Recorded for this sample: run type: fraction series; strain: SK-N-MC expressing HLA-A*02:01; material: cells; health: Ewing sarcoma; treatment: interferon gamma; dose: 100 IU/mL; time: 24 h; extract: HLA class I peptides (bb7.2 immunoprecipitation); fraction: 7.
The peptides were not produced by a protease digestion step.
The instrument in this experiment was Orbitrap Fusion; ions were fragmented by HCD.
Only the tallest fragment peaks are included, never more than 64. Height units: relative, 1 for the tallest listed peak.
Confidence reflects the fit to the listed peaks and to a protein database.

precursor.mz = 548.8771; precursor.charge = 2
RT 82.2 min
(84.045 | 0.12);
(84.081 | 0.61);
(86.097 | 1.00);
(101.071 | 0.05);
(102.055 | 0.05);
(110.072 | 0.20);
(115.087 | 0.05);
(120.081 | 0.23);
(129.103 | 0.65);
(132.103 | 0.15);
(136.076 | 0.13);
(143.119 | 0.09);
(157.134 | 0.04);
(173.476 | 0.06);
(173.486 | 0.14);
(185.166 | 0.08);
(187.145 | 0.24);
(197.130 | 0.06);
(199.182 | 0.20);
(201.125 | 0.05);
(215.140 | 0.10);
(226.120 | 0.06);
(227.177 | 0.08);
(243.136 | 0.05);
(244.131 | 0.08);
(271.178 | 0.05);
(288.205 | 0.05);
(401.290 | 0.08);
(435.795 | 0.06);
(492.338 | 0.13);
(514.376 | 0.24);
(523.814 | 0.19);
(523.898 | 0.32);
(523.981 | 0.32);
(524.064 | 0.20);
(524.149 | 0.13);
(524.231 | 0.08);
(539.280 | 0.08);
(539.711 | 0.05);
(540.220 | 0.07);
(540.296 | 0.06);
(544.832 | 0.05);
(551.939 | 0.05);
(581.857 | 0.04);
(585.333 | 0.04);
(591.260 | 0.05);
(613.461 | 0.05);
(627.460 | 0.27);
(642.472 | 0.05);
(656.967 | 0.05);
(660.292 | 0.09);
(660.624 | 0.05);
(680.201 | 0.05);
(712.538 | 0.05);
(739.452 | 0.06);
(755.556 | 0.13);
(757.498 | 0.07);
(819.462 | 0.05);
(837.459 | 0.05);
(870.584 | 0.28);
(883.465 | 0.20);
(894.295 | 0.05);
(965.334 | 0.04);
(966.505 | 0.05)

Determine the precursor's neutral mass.
It comes to 1095.740 Da, via (m/z − 1.00728) × 2.

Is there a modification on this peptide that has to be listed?
The answer is no.

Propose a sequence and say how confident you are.
LLDKLLIRL
Chance of being right: 0.98

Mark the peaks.
imm. K-NH3: 84.081
imm. L/I: 86.097
y1: 132.103
a2: 199.182
b2: 227.177
y2-NH3: 271.178
y2: 288.205
y3: 401.290
y7^2+: 435.795
y8^2+: 492.338
y4: 514.376
y5: 627.460
y6: 755.556
y7: 870.584